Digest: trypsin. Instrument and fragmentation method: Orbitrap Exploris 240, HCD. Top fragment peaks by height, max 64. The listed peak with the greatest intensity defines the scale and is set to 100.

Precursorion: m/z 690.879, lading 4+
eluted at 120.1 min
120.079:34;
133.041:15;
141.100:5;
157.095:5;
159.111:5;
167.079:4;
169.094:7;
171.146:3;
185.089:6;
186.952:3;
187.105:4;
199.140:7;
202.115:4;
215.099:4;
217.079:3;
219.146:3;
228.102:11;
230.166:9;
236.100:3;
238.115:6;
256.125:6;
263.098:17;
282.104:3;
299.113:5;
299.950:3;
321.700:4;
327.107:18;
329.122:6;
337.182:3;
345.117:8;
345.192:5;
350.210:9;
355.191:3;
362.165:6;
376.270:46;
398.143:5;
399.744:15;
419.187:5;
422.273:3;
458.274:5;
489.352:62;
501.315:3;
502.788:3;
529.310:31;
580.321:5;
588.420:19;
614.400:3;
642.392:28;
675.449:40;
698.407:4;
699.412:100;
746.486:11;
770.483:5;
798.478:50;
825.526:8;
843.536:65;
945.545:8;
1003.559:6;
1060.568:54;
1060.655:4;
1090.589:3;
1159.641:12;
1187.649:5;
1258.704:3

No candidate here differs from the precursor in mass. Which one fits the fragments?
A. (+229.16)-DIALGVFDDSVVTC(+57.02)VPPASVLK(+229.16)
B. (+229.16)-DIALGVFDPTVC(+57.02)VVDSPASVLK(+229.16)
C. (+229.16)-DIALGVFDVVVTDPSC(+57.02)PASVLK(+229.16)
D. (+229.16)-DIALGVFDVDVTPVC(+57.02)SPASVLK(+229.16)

It's C: (+229.16)-DIALGVFDVVVTDPSC(+57.02)PASVLK(+229.16). Matched b and y fragment ions: 15 for A, 16 for B, 18 for C and 16 for D.

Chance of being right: 0.99
Fragment annotation:
mz,ion
376.270,y1
489.352,y2
588.420,y3
675.449,y4
746.486,y5
843.536,y6
422.273,y6++
1003.559,y7
1090.589,y8
1187.649,y9
345.192,b1
458.274,b2
529.310,b3
642.392,b4
699.412,b5
798.478,b6
945.545,b7
1060.568,b8
1159.641,b9
1258.704,b10
825.526,y6-H2O
501.315,a3
614.400,a4
770.483,a6
141.100,internal PA-CO
157.095,internal GV
159.111,internal SV-CO
167.079,internal PS-H2O
169.094,internal PA
171.146,internal VV-CO
185.089,internal PS
187.105,internal SV
199.140,internal VV
215.099,internal DV
217.079,internal TD
238.115,internal PAS-H2O
256.125,internal PAS
263.098,internal FD
327.107,internal PSC(+57.02)-H2O
329.122,internal C(+57.02)PA
345.117,internal PSC(+57.02)
355.191,internal PASV
362.165,internal VFD
419.187,internal GVFD
120.079,imm(F)
133.041,imm(C(cam))
230.166,intact tag